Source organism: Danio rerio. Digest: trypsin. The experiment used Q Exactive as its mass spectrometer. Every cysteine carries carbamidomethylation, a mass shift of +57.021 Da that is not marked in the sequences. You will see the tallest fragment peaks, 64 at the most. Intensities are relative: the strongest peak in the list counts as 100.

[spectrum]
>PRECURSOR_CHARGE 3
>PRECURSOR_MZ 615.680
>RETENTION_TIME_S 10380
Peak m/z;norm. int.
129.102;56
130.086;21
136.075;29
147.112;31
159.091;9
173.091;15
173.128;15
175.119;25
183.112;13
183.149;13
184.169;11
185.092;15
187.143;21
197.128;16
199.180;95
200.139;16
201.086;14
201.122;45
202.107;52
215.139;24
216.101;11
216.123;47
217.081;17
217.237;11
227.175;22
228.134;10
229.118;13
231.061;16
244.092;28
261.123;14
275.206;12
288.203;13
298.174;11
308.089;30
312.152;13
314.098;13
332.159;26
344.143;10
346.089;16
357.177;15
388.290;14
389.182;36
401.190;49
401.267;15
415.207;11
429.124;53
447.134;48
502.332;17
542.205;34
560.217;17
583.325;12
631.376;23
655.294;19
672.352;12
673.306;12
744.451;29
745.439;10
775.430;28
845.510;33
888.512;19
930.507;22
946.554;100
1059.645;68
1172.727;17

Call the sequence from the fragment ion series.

A precursor at m/z 615.680 with charge 3+ means a neutral mass of 1844.018 Da.

We read the y series from the C-terminus, starting from water plus a proton (19.018):
y1 147.112: +128.094 = K
y2 275.206: +128.094 = K
y3 388.290: +113.084 = L/I
y4 502.332: +114.042 = N
y5 631.376: +129.044 = E
y6 744.451: +113.075 = L/I
y7 845.510: +101.059 = T
y8 946.554: +101.044 = T
y9 1059.645: +113.091 = L/I
y10 1172.727: +113.082 = L/I
End of the y ladder to MH+: 672.30 = a gap that this step does not resolve

b series, reading in from the N-terminus, initial value a proton (1.007):
b2 227.175: +226.168 = maybe L/I + L/I
b? 673.306: +446.131 = a gap that this step does not resolve

Reading, N- to C-terminus: (226.168 Da)(446.131 Da)LLTTLENLKK (unresolved stretches are given as masses). Any L could be I.

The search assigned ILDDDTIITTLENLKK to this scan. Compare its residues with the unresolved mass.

Gap 226.168 -> IL (226.168)
Gap 446.131 -> DDDT (446.129)
Whole peptide: calculated 1844.014 Da, measured 1844.018.

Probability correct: 0.99
Matched peaks:
y8	946.554
a2	199.180
y9	1059.645
y1-18	129.102
int DDDT	447.134
y7	845.510
y1	147.112
y6	744.451
y5	631.376
b2	227.175
y1-17	130.086
b6-18	655.294
y10	1172.727
y4	502.332
int DDD	346.089
int LEN	357.177
y3	388.290
y2	275.206
b6	673.306
int LDD	344.143